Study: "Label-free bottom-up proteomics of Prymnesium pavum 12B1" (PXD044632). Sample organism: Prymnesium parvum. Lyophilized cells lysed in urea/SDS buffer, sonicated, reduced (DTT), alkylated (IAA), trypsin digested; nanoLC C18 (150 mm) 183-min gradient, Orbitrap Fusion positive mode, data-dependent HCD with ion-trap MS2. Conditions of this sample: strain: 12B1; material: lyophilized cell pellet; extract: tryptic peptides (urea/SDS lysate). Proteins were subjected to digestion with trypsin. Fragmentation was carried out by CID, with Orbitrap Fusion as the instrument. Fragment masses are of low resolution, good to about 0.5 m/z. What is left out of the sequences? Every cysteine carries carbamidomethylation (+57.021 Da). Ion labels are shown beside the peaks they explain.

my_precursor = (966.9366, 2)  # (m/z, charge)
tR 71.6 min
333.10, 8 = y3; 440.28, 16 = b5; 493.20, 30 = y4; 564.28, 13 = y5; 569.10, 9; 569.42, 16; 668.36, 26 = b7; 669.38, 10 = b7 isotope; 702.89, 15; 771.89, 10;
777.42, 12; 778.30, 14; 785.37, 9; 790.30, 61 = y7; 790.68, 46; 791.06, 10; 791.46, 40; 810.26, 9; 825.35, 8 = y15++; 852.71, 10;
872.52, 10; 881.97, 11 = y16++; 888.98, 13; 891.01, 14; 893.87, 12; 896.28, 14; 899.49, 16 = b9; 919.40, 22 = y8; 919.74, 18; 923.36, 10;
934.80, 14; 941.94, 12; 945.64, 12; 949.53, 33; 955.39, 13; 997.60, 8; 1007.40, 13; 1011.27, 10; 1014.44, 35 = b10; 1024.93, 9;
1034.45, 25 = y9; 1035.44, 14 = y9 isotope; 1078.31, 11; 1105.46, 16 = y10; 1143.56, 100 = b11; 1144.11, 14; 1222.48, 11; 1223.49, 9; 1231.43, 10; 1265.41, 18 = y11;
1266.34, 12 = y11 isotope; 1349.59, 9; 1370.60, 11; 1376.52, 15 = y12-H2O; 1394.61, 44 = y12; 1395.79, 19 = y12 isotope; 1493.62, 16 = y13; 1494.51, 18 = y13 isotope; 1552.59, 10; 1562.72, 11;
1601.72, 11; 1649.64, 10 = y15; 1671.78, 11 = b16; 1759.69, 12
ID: VALGVVECADEPEACASR, almost certain
Modified residues: only the fixed ones
Elemental formula: C78H129N23O30S2
Explained intensity: 52%
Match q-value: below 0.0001